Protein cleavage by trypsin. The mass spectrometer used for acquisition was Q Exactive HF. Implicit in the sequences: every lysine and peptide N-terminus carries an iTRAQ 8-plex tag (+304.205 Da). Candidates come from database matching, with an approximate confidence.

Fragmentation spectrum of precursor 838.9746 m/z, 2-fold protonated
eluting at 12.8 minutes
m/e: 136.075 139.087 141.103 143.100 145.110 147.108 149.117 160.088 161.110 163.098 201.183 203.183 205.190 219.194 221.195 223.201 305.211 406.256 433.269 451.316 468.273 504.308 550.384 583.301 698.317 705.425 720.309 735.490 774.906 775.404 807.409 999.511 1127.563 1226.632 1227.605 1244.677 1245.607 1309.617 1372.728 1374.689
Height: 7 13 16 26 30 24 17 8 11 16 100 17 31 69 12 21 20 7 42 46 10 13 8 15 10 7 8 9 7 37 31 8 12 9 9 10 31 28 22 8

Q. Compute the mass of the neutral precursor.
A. 1675.935 Da, from (m/z − 1.00728) × 2.

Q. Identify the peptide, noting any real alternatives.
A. QASSGTYQVK (prob. 0.99)

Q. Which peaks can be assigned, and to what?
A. y1 at 451.316 | y2 at 550.384 | y9 at 1244.677 | b1 at 433.269 | b2 at 504.308 | b7 at 999.511 | b8 at 1127.563 | b9 at 1226.632 | imm Y at 136.075 | whole tag at 305.211

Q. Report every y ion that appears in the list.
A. y1, y2 and y9.